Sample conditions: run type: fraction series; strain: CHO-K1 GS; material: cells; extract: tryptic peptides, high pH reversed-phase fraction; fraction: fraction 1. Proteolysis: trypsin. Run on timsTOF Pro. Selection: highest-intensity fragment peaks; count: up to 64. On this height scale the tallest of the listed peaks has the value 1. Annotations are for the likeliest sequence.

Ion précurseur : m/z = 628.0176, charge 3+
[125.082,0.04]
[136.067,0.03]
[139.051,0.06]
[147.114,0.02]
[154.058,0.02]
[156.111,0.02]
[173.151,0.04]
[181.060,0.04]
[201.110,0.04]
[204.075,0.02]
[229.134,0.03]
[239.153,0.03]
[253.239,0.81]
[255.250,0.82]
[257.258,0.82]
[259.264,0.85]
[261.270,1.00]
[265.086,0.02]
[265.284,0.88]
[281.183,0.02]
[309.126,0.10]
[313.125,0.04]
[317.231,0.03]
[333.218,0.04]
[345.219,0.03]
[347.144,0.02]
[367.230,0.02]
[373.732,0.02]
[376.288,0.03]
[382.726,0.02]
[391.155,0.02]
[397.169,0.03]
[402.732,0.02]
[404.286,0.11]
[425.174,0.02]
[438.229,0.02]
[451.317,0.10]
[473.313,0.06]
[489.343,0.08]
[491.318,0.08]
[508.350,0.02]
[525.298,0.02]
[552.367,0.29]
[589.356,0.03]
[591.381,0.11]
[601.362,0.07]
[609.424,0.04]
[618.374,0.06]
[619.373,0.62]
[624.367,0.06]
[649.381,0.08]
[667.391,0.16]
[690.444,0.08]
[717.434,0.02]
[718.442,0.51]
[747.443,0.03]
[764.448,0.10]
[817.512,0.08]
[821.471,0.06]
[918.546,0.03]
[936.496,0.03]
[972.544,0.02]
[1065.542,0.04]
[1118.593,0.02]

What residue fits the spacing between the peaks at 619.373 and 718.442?
Delta = 99.069; match: valine (V) (residue mass 99.068).

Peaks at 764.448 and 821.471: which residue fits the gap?
The gap is 57.023, which matches glycine (G), residue mass 57.021.

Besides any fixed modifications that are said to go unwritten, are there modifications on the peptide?
Yes. The peptide carries the following: a TMTpro tag on the N-terminus and a TMTpro tag on K12.

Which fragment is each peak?
451.32: y1 | 552.37: y2 | 667.39: y3 | 764.45: y4 | 382.73: y4(2+) | 821.47: y5 | 936.50: y6 | 1065.54: y7 | 404.29: b1 | 491.32: b2 | 619.37: b3 | 718.44: b4 | 817.51: b5 | 1118.59: b8 | 649.38: y3-H2O | 402.73: y5-NH3(2+) | 473.31: b2-H2O | 601.36: b3-H2O | 376.29: a1 | 591.38: a3 | 690.44: a4

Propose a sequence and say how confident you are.
(+304.21)-VSQVVEDGPDTK(+304.21) (0.99)

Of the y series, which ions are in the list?
y1, y2, y3, y4, y5, y6 and y7.